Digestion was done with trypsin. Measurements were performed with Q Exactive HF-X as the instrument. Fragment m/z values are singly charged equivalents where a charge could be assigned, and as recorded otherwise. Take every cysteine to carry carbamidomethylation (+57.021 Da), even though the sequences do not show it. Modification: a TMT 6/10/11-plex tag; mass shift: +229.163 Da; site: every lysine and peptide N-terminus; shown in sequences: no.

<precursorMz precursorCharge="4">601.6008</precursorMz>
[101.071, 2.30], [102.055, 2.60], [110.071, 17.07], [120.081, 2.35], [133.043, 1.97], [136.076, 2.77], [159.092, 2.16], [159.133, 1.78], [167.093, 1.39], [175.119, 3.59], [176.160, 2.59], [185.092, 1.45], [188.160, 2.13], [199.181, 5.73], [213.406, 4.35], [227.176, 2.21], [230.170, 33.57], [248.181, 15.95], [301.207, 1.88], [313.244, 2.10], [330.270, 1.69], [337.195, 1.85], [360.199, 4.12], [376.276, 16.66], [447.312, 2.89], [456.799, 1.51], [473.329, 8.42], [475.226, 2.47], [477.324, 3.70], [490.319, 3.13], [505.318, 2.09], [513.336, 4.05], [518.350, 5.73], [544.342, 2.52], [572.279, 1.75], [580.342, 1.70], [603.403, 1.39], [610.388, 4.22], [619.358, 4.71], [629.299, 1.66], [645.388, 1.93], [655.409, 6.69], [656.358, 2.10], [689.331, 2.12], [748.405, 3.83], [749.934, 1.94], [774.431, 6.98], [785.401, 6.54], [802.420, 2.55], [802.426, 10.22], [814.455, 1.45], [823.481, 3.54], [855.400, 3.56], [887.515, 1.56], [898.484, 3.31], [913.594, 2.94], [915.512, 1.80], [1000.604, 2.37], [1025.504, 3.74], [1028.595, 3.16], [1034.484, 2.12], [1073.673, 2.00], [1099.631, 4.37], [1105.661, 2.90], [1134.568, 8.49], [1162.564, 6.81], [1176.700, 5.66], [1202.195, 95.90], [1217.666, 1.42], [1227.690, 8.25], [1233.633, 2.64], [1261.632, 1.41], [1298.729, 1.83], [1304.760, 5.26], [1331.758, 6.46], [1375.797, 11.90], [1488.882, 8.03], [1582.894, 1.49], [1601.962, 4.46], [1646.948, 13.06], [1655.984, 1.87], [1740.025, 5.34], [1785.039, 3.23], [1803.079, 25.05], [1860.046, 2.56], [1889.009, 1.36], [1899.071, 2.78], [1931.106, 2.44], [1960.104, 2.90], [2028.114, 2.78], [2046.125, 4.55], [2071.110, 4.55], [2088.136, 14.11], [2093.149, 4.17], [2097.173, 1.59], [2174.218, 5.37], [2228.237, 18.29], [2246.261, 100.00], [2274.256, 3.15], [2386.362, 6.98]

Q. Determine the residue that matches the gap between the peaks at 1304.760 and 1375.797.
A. Gap 71.037: alanine (A), residue mass 71.037.

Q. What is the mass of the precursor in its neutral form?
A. 2402.374 Da, which is the difference m/z − 1.00728 multiplied by 4.

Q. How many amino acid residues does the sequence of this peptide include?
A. 15 amino acid residues.

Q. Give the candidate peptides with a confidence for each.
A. ASREEILAQAKENEK
Confidence in the match: 0.99
Competing matches: none close

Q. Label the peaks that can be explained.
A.
101.071	Imm-Q
102.055	Imm-E
230.170	whole tag
301.207	b1
337.195	b4++
376.276	y1
505.318	y2
544.342	b3
580.342	y6-NH3++
619.358	y3
656.358	b4-NH3
748.405	y4
774.431	a5
785.401	b5-NH3
802.426	b5
887.515	a6
898.484	b6-NH3
915.512	b6
1000.604	a7
1028.595	b7
1099.631	b8
1105.661	y5
1176.700	y6
1202.195	prec++
1227.690	b9
1298.729	b10
1304.760	y7
1375.797	y8
1488.882	y9
1601.962	y10
1655.984	b11
1785.039	b12
1860.046	y12
1899.071	b13
2028.114	b14

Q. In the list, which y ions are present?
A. y1, y2, y3, y4, y5, y6, y7, y8, y9, y10 and y12.

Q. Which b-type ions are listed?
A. b1, b3, b4, b5, b6, b7, b8, b9, b10, b11, b12, b13 and b14.

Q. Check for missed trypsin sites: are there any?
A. 2, after R3 and K11.

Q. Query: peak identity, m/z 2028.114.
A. That peak, m/z 2028.114, is b14: the first 14 residues (ASREEILAQAKENE), charge 1+.